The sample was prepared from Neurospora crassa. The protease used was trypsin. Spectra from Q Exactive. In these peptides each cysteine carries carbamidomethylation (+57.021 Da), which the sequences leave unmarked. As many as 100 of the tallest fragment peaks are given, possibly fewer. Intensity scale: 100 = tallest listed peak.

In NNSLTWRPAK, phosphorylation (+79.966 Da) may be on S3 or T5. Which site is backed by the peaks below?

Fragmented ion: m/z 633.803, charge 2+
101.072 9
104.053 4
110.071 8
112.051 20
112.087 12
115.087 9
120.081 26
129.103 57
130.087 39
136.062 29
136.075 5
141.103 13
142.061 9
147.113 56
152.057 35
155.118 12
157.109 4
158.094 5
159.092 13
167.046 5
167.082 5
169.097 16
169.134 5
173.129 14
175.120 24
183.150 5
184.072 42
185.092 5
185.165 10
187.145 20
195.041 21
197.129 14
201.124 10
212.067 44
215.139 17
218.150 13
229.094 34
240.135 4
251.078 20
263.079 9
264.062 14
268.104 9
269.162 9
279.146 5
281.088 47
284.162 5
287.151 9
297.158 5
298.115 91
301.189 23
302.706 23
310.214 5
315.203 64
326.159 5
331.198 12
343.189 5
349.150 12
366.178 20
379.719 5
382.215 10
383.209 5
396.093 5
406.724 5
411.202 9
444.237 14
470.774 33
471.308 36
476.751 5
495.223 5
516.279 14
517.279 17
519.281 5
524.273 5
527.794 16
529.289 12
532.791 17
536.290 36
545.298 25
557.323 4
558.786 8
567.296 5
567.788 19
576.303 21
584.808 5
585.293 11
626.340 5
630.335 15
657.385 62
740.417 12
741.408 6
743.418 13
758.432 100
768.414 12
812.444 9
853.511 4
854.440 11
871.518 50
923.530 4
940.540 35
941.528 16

b3 at 396.093, y6 at 758.432 and y7 at 871.518 can be explained by S3 but not by T5. The location is S3: NNS(ph)LTWRPAK.

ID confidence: 0.99
Peak labels: 112.09 (R-NH3 immonium), 129.10 (y1-H2O), 130.09 (y1-NH3), 141.10 (internal PA-CO), 147.11 (y1), 159.09 (W immonium), 169.10 (internal PA), 187.15 (internal LT-CO), 197.13 (internal LT-H2O), 201.12 (y2-NH3), 212.07 (b2-NH3), 215.14 (internal LT), 218.15 (y2), 229.09 (b2), 263.08 (internal S(ph)L-H2O), 281.09 (internal S(ph)L), 298.12 (b3-H3PO4), 315.20 (y3), 343.19 (internal WR), 379.72 (y6++), 396.09 (b3), 411.20 (b4-H3PO4), 444.24 (internal TWR), 470.77 (y8-H3PO4++), 471.31 (y4), 527.79 (y9-H3PO4++), 557.32 (internal LTWR), 657.39 (y5), 740.42 (y6-H2O), 741.41 (y6-NH3), 758.43 (y6), 853.51 (y7-H2O), 871.52 (y7), 940.54 (y8-H3PO4)